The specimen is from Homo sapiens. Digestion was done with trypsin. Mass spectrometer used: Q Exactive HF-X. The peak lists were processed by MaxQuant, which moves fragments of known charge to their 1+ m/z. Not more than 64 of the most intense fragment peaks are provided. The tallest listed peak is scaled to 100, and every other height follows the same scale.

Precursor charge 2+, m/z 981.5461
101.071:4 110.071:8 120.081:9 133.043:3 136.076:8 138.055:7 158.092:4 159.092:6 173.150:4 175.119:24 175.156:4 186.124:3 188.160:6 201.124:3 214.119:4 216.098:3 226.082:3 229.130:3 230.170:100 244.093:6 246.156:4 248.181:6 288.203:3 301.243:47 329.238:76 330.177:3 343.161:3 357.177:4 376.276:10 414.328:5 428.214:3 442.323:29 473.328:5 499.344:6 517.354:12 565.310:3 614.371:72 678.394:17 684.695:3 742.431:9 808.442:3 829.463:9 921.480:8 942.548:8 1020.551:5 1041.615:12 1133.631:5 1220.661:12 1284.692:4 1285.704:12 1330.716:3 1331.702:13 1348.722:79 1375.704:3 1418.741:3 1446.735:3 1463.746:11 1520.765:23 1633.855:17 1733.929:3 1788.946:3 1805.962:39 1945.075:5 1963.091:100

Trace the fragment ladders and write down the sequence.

Converting the precursor at m/z 981.5461 (2+) to neutral mass gives 1961.078 Da.

Here is the y series, read from the C-terminus and starting from water plus a proton (19.018):
y1 175.119: +156.101 = R
y2 246.156: +71.037 = A
y(n) 565.310: +319.154 = perhaps R + Y (order unknown)
y(n) 678.394: +113.084 = L/I
y(n) 921.480: +243.086 = perhaps D + Q, or E + N, or G + W (order unknown)
y(n) 1020.551: +99.071 = V
y(n) 1133.631: +113.080 = L/I
y(n) 1220.661: +87.030 = S
y(n) 1348.722: +128.061 = Q
y(n) 1463.746: +115.024 = a gap consistent with D
y(n) 1520.765: +57.019 = G
y(n) 1633.855: +113.090 = L/I
What is left from the last y ion to MH+: 328.23 = V with the terminal +229.16

b series (read from the N-terminus; start 1.007, a proton):
b1 329.238: +328.231 = V with the terminal +229.16
b2 442.323: +113.085 = L/I
b3 499.344: +57.021 = G
b4 614.371: +115.027 = a gap consistent with D
b5 742.431: +128.060 = Q
b6 829.463: +87.032 = S
b7 942.548: +113.085 = L/I
b8 1041.615: +99.067 = V
b10 1284.692: +243.077 = perhaps D + Q, or E + N (order unknown)

Sequence with mass gaps: [+229.1629]-VLG[115.027 Da]QSLV[243.077 Da]L[319.154 Da]AR. L stands for leucine or isoleucine, which have the same mass.

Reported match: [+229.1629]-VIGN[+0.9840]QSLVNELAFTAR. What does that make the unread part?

N[+0.9840] weighs 115.027, for the gap of 115.027.
NE weighs 243.086, for the gap of 243.077.
AFT weighs 319.153, for the gap of 319.154.
Calculated mass 1961.078 Da; observed 1961.078 Da.

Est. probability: 0.99
Annotation:
  101.071 immonium Q
  120.081 immonium F
  158.092 y1-NH3
  175.119 y1
  186.124 VN-CO internal
  201.124 SL internal
  214.119 VN internal
  216.098 QS internal
  229.130 y2-NH3
  230.170 whole tag
  244.093 N[+0.9840]Q internal
  246.156 y2
  301.243 a1
  329.238 b1
  330.177 y3-NH3
  343.161 VNE internal
  357.177 NEL internal
  414.328 a2
  428.214 NELA internal
  442.323 b2
  499.344 b3
  565.310 y5
  614.371 b4
  678.394 y6
  742.431 b5
  829.463 b6
  921.480 y8
  942.548 b7
  1020.551 y9
  1041.615 b8
  1133.631 y10
  1220.661 y11
  1284.692 b10
  1330.716 y12-H2O
  1331.702 y12-NH3
  1348.722 y12
  1446.735 y13-NH3
  1463.746 y13
  1520.765 y14
  1633.855 y15